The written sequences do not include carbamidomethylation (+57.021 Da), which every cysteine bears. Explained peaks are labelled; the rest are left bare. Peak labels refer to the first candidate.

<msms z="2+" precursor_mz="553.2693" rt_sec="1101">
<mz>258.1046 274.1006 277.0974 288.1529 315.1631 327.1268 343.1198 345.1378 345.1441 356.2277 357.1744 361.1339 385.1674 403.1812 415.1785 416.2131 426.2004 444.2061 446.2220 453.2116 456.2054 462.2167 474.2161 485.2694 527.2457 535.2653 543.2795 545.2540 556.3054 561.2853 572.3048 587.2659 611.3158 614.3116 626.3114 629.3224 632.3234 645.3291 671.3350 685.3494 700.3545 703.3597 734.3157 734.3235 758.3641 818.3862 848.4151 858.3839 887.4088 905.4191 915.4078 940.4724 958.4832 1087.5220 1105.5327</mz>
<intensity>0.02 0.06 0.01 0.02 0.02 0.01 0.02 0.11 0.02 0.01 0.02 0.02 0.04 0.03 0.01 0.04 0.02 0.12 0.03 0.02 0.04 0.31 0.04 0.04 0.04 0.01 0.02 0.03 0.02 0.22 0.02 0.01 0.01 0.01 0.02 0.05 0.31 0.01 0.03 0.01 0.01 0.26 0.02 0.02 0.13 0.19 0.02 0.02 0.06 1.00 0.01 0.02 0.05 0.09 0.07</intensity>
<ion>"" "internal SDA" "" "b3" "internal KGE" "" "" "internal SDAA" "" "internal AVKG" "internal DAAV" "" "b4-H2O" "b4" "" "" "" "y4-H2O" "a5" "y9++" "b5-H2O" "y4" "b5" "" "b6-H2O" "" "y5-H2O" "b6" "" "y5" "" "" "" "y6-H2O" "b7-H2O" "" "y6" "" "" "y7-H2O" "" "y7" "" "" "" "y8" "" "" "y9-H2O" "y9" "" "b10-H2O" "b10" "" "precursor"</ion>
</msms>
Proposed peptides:
- SISDAAVKGEE - near certain, 99%
Modified residues: none; Elemental formula: C45H76N12O20; Share of listed intensity explained: 82%; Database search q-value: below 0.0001; Source protein: DNA-binding protein HU (CCNA_02416, A0A0H3CAE3); Protein positions: 32-42

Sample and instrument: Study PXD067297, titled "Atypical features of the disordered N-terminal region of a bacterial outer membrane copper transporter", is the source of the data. Taxonomy: Caulobacter vibrioides NA1000. Experimental condition: strain: NA1000; medium: PYE. The proteins had been digested by trypsin. Instrument: timsTOF Pro.